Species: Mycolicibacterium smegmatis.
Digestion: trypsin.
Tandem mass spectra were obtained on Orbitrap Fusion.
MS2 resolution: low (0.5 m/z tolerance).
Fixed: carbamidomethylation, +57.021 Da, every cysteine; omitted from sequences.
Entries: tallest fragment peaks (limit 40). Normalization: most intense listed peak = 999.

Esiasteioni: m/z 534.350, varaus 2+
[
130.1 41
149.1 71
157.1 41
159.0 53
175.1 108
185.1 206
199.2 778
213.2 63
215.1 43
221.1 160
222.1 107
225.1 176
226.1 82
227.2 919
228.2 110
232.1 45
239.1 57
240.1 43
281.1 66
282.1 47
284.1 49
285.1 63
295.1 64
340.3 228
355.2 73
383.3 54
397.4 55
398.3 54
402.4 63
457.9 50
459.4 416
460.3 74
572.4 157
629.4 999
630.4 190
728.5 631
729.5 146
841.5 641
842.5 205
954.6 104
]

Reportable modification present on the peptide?
No, none to report.

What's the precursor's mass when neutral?
Take the m/z, subtract 1.00728, multiply what remains by 2, and you get 1066.685 Da.

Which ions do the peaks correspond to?
175.1 (y1 +R), 232.1 (y2 +G), 402.4 (y4 +GI), 459.4 (y5 +G), 572.4 (y6 +L), 629.4 (y7 +G), 728.5 (y8 +V), 841.5 (y9 +L), 954.6 (y10 +L), 227.2 (b2 +IL), 340.3 (b3 +L), 157.1 (y1-H2O), 215.1 (y2-NH3), 199.2 (a2), 460.3 (y5 iso1), 630.4 (y7 iso1), 729.5 (y8 iso1), 842.5 (y9 iso1)

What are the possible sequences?
ILLVGLGGIGR
Confidence: near certain